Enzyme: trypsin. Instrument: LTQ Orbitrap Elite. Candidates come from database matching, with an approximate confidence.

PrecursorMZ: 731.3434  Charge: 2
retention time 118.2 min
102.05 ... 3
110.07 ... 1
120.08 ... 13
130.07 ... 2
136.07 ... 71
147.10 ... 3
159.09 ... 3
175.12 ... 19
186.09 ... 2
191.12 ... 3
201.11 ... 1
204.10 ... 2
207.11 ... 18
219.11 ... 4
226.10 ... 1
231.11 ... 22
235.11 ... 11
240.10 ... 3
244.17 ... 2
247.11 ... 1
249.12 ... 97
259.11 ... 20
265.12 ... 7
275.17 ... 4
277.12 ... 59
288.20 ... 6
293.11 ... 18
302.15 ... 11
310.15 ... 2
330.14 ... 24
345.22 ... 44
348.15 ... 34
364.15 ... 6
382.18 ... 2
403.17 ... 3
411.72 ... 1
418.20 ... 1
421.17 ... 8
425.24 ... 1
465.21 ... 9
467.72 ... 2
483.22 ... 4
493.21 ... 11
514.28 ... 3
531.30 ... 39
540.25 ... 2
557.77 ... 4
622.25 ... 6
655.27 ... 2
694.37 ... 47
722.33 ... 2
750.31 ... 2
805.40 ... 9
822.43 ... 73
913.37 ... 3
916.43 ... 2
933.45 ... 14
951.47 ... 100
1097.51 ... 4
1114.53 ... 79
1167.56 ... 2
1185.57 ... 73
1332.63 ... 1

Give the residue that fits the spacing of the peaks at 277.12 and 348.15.
The spacing of 71.03 matches alanine (A), whose residue mass is 71.04.

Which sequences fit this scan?
* EFAYEQYWGIR	0.99

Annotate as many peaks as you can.
immonium F (120.08) | immonium Y (136.07) | immonium W (159.09) | y1 (175.12) | int. FA-CO (191.12) | int. AY-CO (207.11) | int. FA (219.11) | int. AY (235.11) | a2 (249.12) | b2-H2O (259.11) | int. YE-CO (265.12) | b2 (277.12) | int. YE (293.11) | b3-H2O (330.14) | y3 (345.22) | b3 (348.15) | int. AYE (364.15) | int. FAY (382.18) | y6^2+ (411.72) | int. YEQ (421.17) | y7-NH3^2+ (467.72) | b4-H2O (493.21) | y4-NH3 (514.28) | y4 (531.30) | y8^2+ (557.77) | b5-H2O (622.25) | y5 (694.37) | b6-H2O (750.31) | y6-NH3 (805.40) | y6 (822.43) | b7-H2O (913.37) | y7-H2O (933.45) | y7 (951.47) | y8-NH3 (1097.51) | y8 (1114.53) | y9-H2O (1167.56) | y9 (1185.57) | y10 (1332.63)